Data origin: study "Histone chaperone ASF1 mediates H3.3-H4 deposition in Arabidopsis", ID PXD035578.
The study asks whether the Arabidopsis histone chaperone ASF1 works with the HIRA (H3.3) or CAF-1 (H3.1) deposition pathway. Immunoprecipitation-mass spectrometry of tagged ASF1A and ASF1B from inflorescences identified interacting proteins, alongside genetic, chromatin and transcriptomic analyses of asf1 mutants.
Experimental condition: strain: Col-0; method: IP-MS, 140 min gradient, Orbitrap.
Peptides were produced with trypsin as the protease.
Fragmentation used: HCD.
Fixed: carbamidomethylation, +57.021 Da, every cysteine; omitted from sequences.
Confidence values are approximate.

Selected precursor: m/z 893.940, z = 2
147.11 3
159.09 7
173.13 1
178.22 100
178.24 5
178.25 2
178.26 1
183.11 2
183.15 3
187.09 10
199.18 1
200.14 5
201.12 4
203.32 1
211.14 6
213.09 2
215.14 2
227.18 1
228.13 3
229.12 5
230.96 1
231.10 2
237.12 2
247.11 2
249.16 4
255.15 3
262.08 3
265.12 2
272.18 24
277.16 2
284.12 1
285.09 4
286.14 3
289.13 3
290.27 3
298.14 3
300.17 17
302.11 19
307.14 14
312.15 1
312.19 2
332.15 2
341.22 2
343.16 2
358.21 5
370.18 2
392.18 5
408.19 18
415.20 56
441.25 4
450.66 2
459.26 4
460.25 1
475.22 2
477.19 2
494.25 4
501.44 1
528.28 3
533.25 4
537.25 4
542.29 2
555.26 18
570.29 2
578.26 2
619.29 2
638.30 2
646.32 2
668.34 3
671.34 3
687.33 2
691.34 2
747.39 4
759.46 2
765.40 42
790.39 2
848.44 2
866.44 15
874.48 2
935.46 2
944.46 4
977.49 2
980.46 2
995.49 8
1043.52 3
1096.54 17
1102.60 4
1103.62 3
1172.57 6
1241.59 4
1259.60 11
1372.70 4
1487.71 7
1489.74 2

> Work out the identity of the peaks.
y1 +K (147.11); y2 +C (307.14); y3 +T (408.19); y4 +F (555.26); y5 +L (668.34); y6 +P (765.40); y7 +T (866.44); y8 +E (995.49); y9 +T (1096.54); y10 +Y (1259.60); y12 +DL (1487.71); b2 +LW (300.17); b3 +D (415.20); b4 +L (528.28); b5 +Y (691.34); y2-18 (289.13); y4-18 (537.25); y6-18 (747.39); y7-18 (848.44); y10-18 (1241.59); a2 (272.18); PL-28 internal (183.15); DL-28 internal (201.12); PL internal (211.14); TE-18 internal (213.09); DL internal (229.12); TE internal (231.10); YT-28 internal (237.12); YT-18 internal (247.11); LY-28 internal (249.16); TC internal (262.08); YT internal (265.12); LY internal (277.16); WD internal (302.11); TPL internal (312.19); TET internal (332.15); PLF internal (358.21); DLY internal (392.18); TPLF internal (459.26); WDLY internal (578.26); PLFTC internal (619.29); imm W (159.09)

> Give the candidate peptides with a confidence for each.
1. LWDLYTETPLFTCK (99%)

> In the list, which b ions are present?
b2, b3, b4 and b5.

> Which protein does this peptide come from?
Notchless protein homolog (NLE1, Q9FLX9), residues 135 to 148; it is shared, with other genes numbering 1.

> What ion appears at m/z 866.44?
Ion: y7. m/z: 866.44. Corresponds to the last 7 residues (TPLFTCK), charge 1+.